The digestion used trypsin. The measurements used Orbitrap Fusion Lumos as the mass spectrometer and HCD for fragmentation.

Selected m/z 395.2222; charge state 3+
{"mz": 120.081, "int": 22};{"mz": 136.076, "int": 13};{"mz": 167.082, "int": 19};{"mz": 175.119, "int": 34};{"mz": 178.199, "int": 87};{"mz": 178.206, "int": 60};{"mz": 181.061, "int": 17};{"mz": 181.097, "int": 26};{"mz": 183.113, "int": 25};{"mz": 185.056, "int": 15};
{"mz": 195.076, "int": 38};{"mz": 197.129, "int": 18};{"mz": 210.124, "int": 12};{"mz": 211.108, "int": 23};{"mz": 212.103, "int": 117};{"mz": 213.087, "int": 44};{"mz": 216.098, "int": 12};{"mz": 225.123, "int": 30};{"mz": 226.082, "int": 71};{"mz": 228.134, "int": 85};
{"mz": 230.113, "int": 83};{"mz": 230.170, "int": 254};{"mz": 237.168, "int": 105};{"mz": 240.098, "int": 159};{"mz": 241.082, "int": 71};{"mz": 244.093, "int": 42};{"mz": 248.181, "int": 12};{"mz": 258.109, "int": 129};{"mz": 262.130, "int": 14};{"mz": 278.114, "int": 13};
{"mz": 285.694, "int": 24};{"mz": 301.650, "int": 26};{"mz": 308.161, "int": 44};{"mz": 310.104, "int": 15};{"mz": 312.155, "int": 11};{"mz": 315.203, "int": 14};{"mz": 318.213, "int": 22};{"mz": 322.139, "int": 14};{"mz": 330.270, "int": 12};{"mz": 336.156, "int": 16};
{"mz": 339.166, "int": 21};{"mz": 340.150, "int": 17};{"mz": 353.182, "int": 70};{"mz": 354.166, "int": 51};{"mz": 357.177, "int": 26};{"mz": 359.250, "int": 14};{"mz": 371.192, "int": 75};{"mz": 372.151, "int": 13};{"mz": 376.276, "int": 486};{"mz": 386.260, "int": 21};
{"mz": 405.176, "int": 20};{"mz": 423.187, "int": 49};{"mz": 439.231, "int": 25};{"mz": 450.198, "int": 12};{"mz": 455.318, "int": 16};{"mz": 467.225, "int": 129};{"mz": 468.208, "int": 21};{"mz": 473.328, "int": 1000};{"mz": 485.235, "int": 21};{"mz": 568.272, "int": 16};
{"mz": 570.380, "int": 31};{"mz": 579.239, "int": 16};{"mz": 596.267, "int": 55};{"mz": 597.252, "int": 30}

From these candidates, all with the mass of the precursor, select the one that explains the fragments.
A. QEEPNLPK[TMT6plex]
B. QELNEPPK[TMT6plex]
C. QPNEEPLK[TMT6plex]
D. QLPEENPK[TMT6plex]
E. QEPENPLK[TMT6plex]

Pick B, QELNEPPK[TMT6plex]. The number of matched b and y ions is 4 for A, 8 for B, 1 for C, 3 for D and 2 for E.

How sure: 99%
Matched peaks: {"y2": 473.328, "y1": 376.276, "cleaved tag": 230.170, "b2-H2O": 240.098, "b2": 258.109, "b4-H2O": 467.225, "y2++": 237.168, "int(LN)": 228.134, "a2": 230.113, "b3": 371.192, "int(NE-H2O)": 226.082, "b2-NH3": 241.082, "b3-H2O": 353.182, "b5-H2O": 596.267, "b3-NH3": 354.166, "int(NE)": 244.093, "y3": 570.380, "b5-NH3": 597.252, "int(ELN)": 357.177, "y3++": 285.694, "b4-NH3": 468.208, "int(ELN-H2O)": 339.166, "b4": 485.235, "y2-H2O": 455.318, "y1-NH3": 359.250, "int(NE-CO)": 216.098}